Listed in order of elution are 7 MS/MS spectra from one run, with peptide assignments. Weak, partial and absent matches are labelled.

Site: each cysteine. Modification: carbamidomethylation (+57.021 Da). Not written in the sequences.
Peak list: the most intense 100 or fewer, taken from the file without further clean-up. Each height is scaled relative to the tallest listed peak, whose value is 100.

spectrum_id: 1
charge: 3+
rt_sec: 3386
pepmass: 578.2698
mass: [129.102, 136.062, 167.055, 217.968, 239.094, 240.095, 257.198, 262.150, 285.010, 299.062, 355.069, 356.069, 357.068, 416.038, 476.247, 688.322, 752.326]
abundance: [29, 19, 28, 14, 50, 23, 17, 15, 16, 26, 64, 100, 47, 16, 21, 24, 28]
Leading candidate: KKTVGS[Phospho]ATQEM[Oxidation]DVSR, 0.40; else KKT[Phospho]VGSATQEM[Oxidation]DVSR, 0.30; else KKTVGSAT[Phospho]QEM[Oxidation]DVSR, 0.20
Source protein: Vacuolar protein sorting-associated protein 13 (vps-13a, Q94010)
Taxon: Caenorhabditis elegans
Peak annotations for the leading candidate: 262.150 is y2, 476.247 is y4, 752.326 is y6, 257.198 is b2, 129.102 is b2++, 688.322 is y6-CH4SO

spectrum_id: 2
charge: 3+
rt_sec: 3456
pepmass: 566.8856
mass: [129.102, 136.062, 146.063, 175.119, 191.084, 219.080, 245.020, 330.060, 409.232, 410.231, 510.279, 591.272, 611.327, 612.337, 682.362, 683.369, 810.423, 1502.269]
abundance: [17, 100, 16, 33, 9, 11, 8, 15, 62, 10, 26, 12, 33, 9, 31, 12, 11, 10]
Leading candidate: MSSGS[Phospho]DDEQATTPHR, 0.45; else MSS[Phospho]GSDDEQATTPHR, 0.45; else MS[Phospho]SGSDDEQATTPHR, 0.05
Source protein: Nuclear hormone receptor family member nhr-1 (nhr-1, Q21878)
Taxon: Caenorhabditis elegans
Peak annotations for the leading candidate: 175.119 is y1, 409.232 is y3, 510.279 is y4, 611.327 is y5, 682.362 is y6, 810.423 is y7, 219.080 is b2, 191.084 is a2, 410.231 is y3 M+1, 683.369 is y6 M+1

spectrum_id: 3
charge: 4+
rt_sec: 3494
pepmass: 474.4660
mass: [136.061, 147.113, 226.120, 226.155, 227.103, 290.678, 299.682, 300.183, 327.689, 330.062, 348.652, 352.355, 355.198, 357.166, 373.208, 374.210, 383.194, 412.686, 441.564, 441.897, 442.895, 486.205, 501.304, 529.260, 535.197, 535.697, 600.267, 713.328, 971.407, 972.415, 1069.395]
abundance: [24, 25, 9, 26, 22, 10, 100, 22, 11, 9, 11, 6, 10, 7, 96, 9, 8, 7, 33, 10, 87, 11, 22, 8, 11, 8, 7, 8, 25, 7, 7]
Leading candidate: KREDS[Phospho]DEEIDPKPEK, 0.90
Formula: C75H124N21O34P
Precursor mass error: -0.4 ppm
Matched intensity: 65%
Source protein: Nuclear speckle splicing regulatory protein 1 homolog (ccdc-55, Q09252)
Taxon: Caenorhabditis elegans
Peak annotations: 147.113 is y1, 373.208 is y3, 501.304 is y4, 299.682 is y5++, 535.197 is b8++, 355.198 is y3-H2O, 290.678 is y5-H2O++, 713.328 is b6-H3PO4, 357.166 is b6-H3PO4++, 971.407 is b8-H3PO4, 486.205 is b8-H3PO4++, 600.267 is b10-H3PO4++, 226.155 is int. PK, 227.103 is int. PE, 300.183 is y5++ M+1, 374.210 is y3 M+1, 535.697 is b8++ M+1, 972.415 is b8-H3PO4 M+1

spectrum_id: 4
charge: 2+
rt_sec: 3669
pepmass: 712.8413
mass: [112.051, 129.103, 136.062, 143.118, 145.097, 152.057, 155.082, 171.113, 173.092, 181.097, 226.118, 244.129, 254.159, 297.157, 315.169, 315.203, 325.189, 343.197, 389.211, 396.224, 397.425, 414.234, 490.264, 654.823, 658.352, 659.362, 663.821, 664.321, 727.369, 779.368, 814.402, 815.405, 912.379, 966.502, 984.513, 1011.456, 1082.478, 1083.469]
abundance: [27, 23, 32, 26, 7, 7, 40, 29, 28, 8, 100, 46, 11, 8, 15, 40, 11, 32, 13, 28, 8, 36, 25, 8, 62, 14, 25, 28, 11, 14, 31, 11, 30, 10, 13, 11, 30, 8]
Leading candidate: ATAVAVSS[Phospho]PATNQK, 0.90; else ATAVAVS[Phospho]SPATNQK, 0.10
Formula: C56H98N17O24P
Precursor mass error: -1.9 ppm
Matched intensity: 75%
Source protein: GYF domain-containing protein gyf-1 (gyf-1, Q09237)
Taxon: Caenorhabditis elegans
Peak annotations for the leading candidate: 389.211 is y3, 490.264 is y4, 658.352 is y6, 912.379 is y8, 1011.456 is y9, 1082.478 is y10, 173.092 is b2, 244.129 is b3, 343.197 is b4, 414.234 is b5, 129.103 is y1-H2O, 727.369 is y7-H3PO4, 814.402 is y8-H3PO4, 984.513 is y10-H3PO4, 155.082 is b2-H2O, 226.118 is b3-H2O, 325.189 is b4-H2O, 396.224 is b5-H2O, 145.097 is a2, 315.203 is a4, 143.118 is int. AV-CO, 171.113 is int. AV, 815.405 is y8-H3PO4 M+1

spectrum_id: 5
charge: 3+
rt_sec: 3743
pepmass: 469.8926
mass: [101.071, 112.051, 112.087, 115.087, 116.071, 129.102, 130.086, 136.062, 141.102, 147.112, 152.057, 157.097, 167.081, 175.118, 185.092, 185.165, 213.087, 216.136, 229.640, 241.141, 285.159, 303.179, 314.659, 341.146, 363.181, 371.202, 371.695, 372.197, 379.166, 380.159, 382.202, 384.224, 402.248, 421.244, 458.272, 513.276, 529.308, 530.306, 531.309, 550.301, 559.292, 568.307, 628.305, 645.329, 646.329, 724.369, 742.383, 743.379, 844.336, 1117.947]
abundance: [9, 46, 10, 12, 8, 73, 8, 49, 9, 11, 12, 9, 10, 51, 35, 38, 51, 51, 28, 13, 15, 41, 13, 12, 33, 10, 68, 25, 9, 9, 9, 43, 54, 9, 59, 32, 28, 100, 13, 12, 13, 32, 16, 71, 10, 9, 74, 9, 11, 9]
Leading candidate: SKS[Phospho]VPSPDQVQR, 0.50; else SKSVPS[Phospho]PDQVQR, 0.40; else S[Phospho]KSVPSPDQVQR, 0.05
Source protein: Intermediate Filament Organize (ifo-1, Q20330)
Taxon: Caenorhabditis elegans
Peak annotations for the leading candidate: 175.118 is y1, 303.179 is y2, 402.248 is y3, 530.306 is y4, 645.329 is y5, 742.383 is y6, 371.695 is y6++, 513.276 is y9++, 216.136 is b2, 628.305 is y5-NH3, 314.659 is y5-NH3++, 724.369 is y6-H2O, 363.181 is y6-NH3++, 285.159 is b3-H3PO4, 384.224 is b4-H3PO4, 241.141 is b5-H3PO4++, 568.307 is b6-H3PO4, 157.097 is int. PS-CO, 167.081 is int. PS-H2O, 185.092 is int. PS, 213.087 is int. PD, 341.146 is int. PDQ, 101.071 is imm. Q, 112.087 is imm. R-NH3, 372.197 is y6++ M+1, 531.309 is y4 M+1, 646.329 is y5 M+1

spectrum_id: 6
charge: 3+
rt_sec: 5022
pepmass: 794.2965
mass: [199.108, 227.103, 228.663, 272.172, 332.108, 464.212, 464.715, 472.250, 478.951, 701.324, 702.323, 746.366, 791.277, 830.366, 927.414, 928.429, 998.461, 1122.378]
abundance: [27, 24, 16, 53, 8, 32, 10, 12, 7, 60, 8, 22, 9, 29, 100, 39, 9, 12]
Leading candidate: S[Phospho]QFSDDETDDYAPEGGDAEPR, 0.60; else SQFS[Phospho]DDETDDYAPEGGDAEPR, 0.20
Peak annotations for the leading candidate: 272.172 is y2, 472.250 is y4, 701.324 is y7, 830.366 is y8, 927.414 is y9, 464.212 is y9++, 998.461 is y10, 791.277 is b7-H3PO4, 1122.378 is b10-H3PO4, 199.108 is int. PE-CO, 227.103 is int. PE, 332.108 is int. TDD, 464.715 is y9++ M+1, 702.323 is y7 M+1

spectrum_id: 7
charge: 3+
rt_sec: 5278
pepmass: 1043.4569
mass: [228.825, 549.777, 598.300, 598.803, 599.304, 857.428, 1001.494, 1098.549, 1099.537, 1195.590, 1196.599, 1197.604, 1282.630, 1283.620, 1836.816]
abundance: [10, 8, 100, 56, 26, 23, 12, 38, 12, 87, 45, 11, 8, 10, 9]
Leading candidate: KPVES[Phospho]AEESSATDYNSASPPGSPDEEVLR, 0.15; else KPVESAEES[Phospho]SATDYNSASPPGSPDEEVLR, 0.10; else KPVESAEESS[Phospho]ATDYNSASPPGSPDEEVLR, 0.10; else KPVESAEESSATDYNS[Phospho]ASPPGSPDEEVLR, 0.10
Peak annotations for the leading candidate: 857.428 is y7, 1001.494 is y9, 1098.549 is y10, 549.777 is y10++, 1195.590 is y11, 598.300 is y11++, 1282.630 is y12, 598.803 is y11++ M+1, 599.304 is y11++ M+2, 1196.599 is y11 M+1, 1197.604 is y11 M+2

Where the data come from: Source species: Caenorhabditis elegans. Proteins were subjected to digestion with trypsin. Run on Q Exactive HF, fragmented with HCD.